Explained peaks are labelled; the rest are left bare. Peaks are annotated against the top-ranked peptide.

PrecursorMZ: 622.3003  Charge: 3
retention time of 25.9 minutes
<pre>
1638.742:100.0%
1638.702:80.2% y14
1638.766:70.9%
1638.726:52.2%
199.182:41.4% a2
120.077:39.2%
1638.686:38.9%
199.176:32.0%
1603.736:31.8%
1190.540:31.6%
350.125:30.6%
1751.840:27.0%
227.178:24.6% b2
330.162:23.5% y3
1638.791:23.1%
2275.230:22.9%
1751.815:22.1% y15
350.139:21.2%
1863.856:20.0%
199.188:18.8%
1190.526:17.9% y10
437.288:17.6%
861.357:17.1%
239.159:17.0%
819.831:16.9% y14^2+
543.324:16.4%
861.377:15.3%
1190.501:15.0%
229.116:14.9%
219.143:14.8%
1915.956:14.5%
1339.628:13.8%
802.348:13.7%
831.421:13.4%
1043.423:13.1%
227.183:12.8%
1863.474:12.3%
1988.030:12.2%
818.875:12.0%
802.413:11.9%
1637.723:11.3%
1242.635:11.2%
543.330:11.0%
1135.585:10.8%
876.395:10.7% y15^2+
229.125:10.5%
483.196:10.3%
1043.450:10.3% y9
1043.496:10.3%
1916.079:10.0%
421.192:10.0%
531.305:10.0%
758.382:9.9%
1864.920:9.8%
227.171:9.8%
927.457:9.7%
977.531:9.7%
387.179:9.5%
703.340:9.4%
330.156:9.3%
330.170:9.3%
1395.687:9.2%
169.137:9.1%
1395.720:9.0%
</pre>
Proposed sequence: IISDFVFSEEHKCPVD (90%)
Modified residues: none
Monoisotopic mass: 1863.8713 Da
Precursor error: +4.2 ppm
Share of listed intensity explained: 19%
Cleavages seen: 5 of 15
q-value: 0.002
Protein match: Lysosome-associated membrane glycoprotein 5 (LAMP5, Q9UJQ1)
Protein positions: 213-228
Protein's organism: Homo sapiens
Precursor neutral mass: 1863.879 Da
Order not shown by the fragments: S3-V6, S8-C13, P14-D16

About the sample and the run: Species: Homo sapiens. HLA-DQ-bound peptides were purified with an HLA-DQ-specific antibody from 16 HLA-homozygous B lymphoblastoid cell lines covering 14 frequent HLA-DQ molecules. The data were used to train and evaluate a peptide presentation predictor and to test whether trans-only HLA-DQ alpha/beta variants contribute to the HLA-DQ immunopeptidome. Each cell line's eluate was fractionated by reversed-phase HPLC, and each fraction was run separately. The sample: run type: fraction series; strain: IHW09075; material: HLA-homozygous B lymphoblastoid cells; medium: RPMI with 15% fetal bovine serum and sodium pyruvate; extract: HLA-DQ-bound peptides (SPVL3 antibody affinity eluate); fraction: RP-HPLC fraction 22. The peptides were measured without protease digestion. MS instrument: TripleTOF 5600.